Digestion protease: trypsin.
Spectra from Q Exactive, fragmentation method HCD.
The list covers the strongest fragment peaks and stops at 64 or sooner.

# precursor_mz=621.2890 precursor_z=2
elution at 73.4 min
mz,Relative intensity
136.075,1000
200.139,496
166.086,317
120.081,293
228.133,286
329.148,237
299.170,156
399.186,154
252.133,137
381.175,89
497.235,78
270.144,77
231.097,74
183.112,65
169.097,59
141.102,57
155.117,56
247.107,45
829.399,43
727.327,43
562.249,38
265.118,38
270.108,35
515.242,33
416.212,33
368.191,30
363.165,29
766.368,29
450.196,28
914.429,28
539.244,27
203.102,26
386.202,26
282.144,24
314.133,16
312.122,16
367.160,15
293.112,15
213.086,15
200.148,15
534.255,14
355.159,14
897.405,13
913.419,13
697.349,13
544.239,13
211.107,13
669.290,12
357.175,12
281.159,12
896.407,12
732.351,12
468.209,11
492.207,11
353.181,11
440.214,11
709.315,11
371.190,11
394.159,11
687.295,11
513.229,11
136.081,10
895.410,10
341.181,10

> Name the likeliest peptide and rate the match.
1. NIASEPATEYF - 0.99

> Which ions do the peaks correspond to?
120.081 = Imm-F, 136.075 = Imm-Y, 141.102 = int PA-CO, 166.086 = y1, 169.097 = int PA, 200.139 = a2, 203.102 = int TE-CO, 211.107 = b2-NH3, 213.086 = int TE-H2O, 228.133 = b2, 231.097 = int TE, 252.133 = int PAT-H2O, 265.118 = int EY-CO, 270.144 = int PAT, 281.159 = b3-H2O, 282.144 = b3-NH3, 293.112 = int EY, 299.170 = b3, 314.133 = int SEP, 329.148 = y2, 368.191 = b4-H2O, 386.202 = b4, 394.159 = int TEY, 399.186 = int EPAT, 497.235 = b5-H2O, 515.242 = b5, 562.249 = int PATEY, 709.315 = y6-H2O, 727.327 = y6, 766.368 = b8-H2O, 895.410 = b9-H2O, 913.419 = b9

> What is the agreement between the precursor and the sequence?
+1.8 ppm, based on a calculated m/z of 621.2879.

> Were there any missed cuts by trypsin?
Missed sites: 0.

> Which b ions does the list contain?
b2, b3, b4, b5 and b9.

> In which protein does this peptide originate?
Dolichyl-diphosphooligosaccharide--protein glycosyltransferase subunit 1 (OST1, P41543), residues 57 to 67.